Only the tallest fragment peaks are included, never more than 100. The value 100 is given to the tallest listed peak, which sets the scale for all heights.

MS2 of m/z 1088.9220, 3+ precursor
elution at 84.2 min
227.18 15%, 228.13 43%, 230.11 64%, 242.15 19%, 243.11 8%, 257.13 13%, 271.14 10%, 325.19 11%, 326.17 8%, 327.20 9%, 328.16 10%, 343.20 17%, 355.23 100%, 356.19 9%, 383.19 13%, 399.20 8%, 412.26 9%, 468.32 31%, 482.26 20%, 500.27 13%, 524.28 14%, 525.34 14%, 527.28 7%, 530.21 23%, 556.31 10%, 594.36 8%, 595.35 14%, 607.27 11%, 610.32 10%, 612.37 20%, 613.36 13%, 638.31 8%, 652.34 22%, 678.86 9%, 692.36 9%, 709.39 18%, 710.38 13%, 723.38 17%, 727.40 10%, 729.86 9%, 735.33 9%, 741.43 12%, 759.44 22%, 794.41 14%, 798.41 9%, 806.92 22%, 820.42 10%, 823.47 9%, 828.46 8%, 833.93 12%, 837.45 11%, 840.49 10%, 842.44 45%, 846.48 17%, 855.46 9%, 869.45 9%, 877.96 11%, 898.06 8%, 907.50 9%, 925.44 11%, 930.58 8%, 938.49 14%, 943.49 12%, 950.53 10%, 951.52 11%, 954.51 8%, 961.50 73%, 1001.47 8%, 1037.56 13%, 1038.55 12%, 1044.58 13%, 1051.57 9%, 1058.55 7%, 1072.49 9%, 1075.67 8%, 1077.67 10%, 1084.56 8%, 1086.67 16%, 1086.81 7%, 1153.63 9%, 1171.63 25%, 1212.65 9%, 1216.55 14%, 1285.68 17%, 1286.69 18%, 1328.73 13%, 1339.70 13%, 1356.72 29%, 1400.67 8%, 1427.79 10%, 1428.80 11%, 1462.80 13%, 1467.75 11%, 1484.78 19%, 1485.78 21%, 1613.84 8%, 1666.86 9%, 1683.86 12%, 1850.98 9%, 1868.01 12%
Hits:
1. LLQIGSFSDPLNAQQAALSLQNLGLETVINP (very high)
Chemical formula: C145H238N38O47; Theoretical neutral mass: 3263.7402 Da; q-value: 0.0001; Source protein: Sll0702 protein (sll0702, P72679); Protein positions: 100-130; Precursor neutral mass: 3263.744 Da; Residues whose order the peaks leave open: Q15-A16, A17-L18, S19-V28, N30-P31
Annotated peaks:
355.23: b3
961.50: b9
230.11: y2
228.13: internal LN
468.32: b4
1356.72: b13
1171.63: b11
759.44: b7
652.34: internal PLNAQQ
1485.78: b14 13C
612.37: b6
1484.78: b14
242.15: internal LQ
1286.69: b12 13C
343.20: y3
846.48: b8
1285.68: b12
227.18: b2
525.34: b5
524.28: internal PLNAQ
595.35: b6-NH3
257.13: internal QQ
1339.70: b13-NH3
1683.86: b16
741.43: b7-H2O
943.49: b9-H2O
1868.01: b18
325.19: y3-H2O
1467.75: b14-NH3
271.14: internal QAA
328.16: internal AQQ
1850.98: b18-NH3
1666.86: b16-NH3
1051.57: y10-H2O
327.20: internal VIN
412.26: internal LQIG
1153.63: b11-H2O
356.19: internal LQN
326.17: y3-NH3
594.36: b6-H2O
828.46: b8-H2O
243.11: internal QN
399.20: internal AQQA
1058.55: b10

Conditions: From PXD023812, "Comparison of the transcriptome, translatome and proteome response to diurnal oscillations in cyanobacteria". The sample material stems from Synechocystis sp. PCC 6803 substr. GT-I. Experimental condition: strain: PCC 6803 substrain GT-I; material: cells; medium: BG-11; setting: turbidostat photobioreactor, artificial day-night light regime, 7% CO2. The peptides come from proteins digested with trypsin. MS2 spectra: HCD, acquired on Q Exactive HF.